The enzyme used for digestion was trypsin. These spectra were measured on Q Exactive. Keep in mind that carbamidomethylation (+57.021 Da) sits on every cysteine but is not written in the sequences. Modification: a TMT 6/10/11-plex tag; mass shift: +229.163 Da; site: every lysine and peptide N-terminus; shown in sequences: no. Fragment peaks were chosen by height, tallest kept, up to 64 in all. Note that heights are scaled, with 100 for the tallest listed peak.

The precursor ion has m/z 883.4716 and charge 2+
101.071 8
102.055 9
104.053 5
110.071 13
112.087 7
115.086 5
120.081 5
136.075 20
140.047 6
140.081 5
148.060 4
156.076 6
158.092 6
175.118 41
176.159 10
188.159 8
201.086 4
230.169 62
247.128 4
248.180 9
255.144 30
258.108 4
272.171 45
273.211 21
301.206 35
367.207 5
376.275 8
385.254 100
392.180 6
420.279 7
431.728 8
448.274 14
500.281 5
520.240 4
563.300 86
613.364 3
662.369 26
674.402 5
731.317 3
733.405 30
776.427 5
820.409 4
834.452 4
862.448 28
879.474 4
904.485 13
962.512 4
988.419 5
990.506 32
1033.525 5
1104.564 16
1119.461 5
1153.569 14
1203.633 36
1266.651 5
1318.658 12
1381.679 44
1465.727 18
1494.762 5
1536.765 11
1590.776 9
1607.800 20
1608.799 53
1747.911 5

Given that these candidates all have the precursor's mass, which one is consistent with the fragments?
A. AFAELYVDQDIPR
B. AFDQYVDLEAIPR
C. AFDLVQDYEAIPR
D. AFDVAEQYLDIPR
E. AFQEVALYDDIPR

D
Tally of matched b and y ions: 11 for A, 11 for B, 11 for C, 23 for D and 12 for E.

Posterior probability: 99%
Annotated peaks:
385.25	y3
563.30	b3
230.17	whole tag
272.17	y2
1381.68	b10
175.12	y1
1203.63	y10
301.21	b1
990.51	b7
255.14	y2-NH3
733.41	b5
862.45	b6
662.37	b4
273.21	a1
136.08	immonium Y
1465.73	y12
1104.56	y9
1153.57	b8
448.27	b2
904.49	y7
1318.66	y11
102.06	immonium E
101.07	immonium Q
420.28	a2
112.09	immonium R-NH3
158.09	y1-NH3
392.18	internal YLD
1266.65	b9
1494.76	b11
1033.53	y8
120.08	immonium F
500.28	y4
776.43	y6
834.45	a6
520.24	internal QYLD
201.09	internal AE
258.11	internal EQ
962.51	a7
613.36	y5